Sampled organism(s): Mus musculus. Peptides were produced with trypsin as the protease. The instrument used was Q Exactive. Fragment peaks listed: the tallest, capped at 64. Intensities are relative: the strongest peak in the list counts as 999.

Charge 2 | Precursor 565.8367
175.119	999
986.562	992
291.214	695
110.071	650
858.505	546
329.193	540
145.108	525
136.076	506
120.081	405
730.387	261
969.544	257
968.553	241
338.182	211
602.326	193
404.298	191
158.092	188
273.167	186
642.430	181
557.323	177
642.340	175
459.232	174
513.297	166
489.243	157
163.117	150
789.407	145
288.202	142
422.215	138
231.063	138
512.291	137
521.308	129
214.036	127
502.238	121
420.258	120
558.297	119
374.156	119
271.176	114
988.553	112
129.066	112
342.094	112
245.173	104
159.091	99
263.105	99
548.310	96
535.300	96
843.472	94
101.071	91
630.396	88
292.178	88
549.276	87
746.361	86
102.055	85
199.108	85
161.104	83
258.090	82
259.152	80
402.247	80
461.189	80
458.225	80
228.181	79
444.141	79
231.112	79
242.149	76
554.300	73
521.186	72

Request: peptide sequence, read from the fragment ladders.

With a charge of 2+, the precursor at m/z 565.8367 amounts to 1129.659 Da as a neutral molecule.

From a start of water plus a proton (19.018), the y ions read from the C-terminal end:
y1 175.119: +156.101 = R
y2 288.202: +113.083 = L/I
y(n) 642.430: +354.228 = an unread stretch
y(n) 858.505: +216.075 = a gap, perhaps D + T, or E + S
MH+ - last y ion: 272.16 = Q with the terminal +144.10

Reading from the N-terminal end, the b series starts at a proton (1.007):
b1 273.167: +272.160 = Q with the terminal +144.10
b3 489.243: +216.076 = a gap, perhaps D + T, or E + S
b4 602.326: +113.083 = L/I
b5 730.387: +128.061 = Q
b6 843.472: +113.085 = L/I
From the last b ion up to MH+ less water: 269.18 = a gap, perhaps L/I + R

Partial sequence: [+144.1021]-Q<216.076>LQLLR. Mass does not tell L from I, so L stands for either.

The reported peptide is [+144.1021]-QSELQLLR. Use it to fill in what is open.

- SE: calculated 216.075, observed 216.076
Peptide mass: 1129.658 Da (calculated).

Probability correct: 99%
Fragment annotation:
m/z 101.071: Q immonium
m/z 102.055: E immonium
m/z 145.108: cleaved tag
m/z 158.092: y1-NH3
m/z 175.119: y1
m/z 245.173: a1
m/z 271.176: y2-NH3
m/z 273.167: b1
m/z 288.202: y2
m/z 458.225: SELQ internal
m/z 489.243: b3
m/z 557.323: precursor-NH3^2+
m/z 602.326: b4
m/z 642.430: y5
m/z 730.387: b5
m/z 843.472: b6
m/z 858.505: y7